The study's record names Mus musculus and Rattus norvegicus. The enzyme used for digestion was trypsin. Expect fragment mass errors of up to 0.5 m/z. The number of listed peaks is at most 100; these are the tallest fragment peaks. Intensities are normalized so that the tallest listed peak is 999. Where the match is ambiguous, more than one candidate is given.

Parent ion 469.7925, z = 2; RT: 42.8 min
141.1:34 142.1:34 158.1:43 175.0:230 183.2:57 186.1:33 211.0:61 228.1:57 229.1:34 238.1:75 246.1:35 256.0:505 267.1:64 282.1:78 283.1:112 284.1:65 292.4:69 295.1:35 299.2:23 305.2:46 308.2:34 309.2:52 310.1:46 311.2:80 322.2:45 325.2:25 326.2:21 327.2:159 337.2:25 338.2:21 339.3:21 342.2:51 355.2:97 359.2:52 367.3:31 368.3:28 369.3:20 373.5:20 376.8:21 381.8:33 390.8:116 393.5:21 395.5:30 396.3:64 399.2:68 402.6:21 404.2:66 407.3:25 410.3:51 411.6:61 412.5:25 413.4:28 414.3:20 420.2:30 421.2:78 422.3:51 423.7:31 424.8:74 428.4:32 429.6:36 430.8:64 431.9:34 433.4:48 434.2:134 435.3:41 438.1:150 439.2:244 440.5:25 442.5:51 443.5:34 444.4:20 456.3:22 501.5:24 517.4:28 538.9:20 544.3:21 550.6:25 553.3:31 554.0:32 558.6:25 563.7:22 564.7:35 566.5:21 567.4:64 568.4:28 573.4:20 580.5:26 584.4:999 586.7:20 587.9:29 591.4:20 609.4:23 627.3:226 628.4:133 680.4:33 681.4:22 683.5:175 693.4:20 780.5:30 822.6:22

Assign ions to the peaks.
y1+ +R = 175.0; y2+ +A = 246.1; y3+ +L = 359.2; y4+ +P = 456.3; y5+ +K = 584.4; y6+ +V = 683.5; b2+ +[Formyl]-LN = 256.0; b3+ +V = 355.2; b5+ +KP = 580.5; b6+ +L = 693.4; y4-NH3+ = 439.2; b2-H2O+ = 238.1; b3-H2O+ = 337.2; a3+ = 327.2

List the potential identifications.
[Formyl]-LNVKPLAR
Reliability: 85%

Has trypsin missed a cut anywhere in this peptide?
It has none.

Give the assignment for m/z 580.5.
m/z 580.5 is b5+: the first 5 residues (LNVKP), charge 1+.